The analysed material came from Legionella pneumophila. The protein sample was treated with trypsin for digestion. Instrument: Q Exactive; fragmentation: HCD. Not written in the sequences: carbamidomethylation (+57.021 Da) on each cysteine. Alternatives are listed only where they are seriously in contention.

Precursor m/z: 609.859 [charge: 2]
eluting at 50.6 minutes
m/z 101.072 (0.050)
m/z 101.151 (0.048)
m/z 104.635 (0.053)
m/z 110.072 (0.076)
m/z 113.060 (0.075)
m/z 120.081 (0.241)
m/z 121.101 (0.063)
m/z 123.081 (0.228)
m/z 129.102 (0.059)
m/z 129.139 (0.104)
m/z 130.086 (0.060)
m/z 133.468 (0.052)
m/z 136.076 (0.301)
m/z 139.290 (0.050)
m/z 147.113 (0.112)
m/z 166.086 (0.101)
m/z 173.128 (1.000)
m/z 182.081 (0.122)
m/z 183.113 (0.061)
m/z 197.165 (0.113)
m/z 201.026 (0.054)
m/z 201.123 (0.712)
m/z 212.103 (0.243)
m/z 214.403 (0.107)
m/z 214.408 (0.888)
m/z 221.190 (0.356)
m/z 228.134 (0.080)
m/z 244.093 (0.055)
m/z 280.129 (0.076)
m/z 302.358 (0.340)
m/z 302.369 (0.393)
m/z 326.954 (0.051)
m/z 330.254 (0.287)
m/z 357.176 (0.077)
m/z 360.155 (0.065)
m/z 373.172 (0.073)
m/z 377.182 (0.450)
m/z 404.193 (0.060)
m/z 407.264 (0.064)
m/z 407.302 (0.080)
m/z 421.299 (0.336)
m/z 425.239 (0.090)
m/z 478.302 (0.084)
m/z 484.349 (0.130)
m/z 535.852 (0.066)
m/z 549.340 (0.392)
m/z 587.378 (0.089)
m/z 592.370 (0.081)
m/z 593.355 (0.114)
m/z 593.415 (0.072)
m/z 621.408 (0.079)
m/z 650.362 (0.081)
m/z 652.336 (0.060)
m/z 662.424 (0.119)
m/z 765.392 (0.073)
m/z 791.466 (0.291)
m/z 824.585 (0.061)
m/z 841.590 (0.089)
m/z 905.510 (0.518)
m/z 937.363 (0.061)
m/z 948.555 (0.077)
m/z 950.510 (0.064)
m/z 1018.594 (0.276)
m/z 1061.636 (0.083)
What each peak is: 147.113: y1; 407.264: y3; 478.302: y4; 549.340: y5; 662.424: y6; 791.466: y7; 905.510: y8; 1018.594: y9; 201.123: b2; 129.102: y1-H2O; 130.086: y1-NH3; 183.113: b2-H2O; 173.128: a2; 357.176: internal-LNE; 120.081: immonium F
Matches: {"SLLNEIAAFLK": "99%"}
PTMs: none | Formula: C57H95N13O16 | Theoretical neutral mass: 1217.7020 Da | Matched intensity: 37% | Cleavages seen: 8 of 10 | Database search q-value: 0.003 | Precursor neutral mass: 1217.703 Da